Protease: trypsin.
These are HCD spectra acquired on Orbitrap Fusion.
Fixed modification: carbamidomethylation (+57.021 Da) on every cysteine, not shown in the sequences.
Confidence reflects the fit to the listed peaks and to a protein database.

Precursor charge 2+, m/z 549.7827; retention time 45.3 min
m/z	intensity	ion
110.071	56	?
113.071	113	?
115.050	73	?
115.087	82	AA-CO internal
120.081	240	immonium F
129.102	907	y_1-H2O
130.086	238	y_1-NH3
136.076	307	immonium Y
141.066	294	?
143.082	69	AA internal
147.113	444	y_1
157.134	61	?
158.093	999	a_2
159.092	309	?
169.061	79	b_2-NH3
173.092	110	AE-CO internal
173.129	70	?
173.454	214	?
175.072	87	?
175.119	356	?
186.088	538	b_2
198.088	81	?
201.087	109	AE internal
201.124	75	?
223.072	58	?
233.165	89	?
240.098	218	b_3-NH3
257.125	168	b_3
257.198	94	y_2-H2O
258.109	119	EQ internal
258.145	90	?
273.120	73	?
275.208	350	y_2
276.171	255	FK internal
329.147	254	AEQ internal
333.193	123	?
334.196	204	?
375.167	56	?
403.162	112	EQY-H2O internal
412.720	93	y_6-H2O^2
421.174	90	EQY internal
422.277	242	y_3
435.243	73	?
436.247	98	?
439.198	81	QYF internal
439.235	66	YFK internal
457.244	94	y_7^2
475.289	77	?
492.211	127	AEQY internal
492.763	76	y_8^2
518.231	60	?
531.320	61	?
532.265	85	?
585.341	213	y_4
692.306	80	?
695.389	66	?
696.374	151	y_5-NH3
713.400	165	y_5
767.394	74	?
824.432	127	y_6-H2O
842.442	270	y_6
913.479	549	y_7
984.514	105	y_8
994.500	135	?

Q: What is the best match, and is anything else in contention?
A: NAAEQYFKK (99%)

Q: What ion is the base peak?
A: You are looking at a_2 at m/z 158.093, which corresponds to the first 2 residues (NA), charge 1+, minus CO.